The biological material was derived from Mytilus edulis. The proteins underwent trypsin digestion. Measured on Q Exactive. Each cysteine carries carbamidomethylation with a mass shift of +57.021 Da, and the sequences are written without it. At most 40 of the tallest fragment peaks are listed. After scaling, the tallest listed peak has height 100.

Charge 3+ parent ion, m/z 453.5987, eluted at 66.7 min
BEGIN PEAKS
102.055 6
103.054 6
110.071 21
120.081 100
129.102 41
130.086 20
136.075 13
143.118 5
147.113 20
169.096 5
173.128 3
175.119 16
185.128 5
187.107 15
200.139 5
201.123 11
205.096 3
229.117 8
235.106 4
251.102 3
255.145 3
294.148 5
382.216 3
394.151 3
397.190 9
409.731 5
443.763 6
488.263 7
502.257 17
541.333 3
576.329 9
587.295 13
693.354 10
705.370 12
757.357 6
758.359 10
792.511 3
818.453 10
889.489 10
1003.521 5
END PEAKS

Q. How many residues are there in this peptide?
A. 11 residues.

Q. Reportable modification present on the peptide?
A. Negative.

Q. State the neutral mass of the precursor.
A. Mass (neutral) 1357.774 Da, computed as (m/z − 1.00728) × 3.

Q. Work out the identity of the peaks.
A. y1 at 175.119, y4 at 576.329, y5 at 705.370, y6 at 818.453, y6(2+) at 409.731, y7 at 889.489, b5 at 541.333, y3-NH3(2+) at 200.139, imm(E) at 102.055

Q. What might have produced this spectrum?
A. KLDLALECLKR, probability 99%

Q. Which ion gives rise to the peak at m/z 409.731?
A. m/z 409.731: y6(2+), the last 6 residues (LECLKR), charge 2+.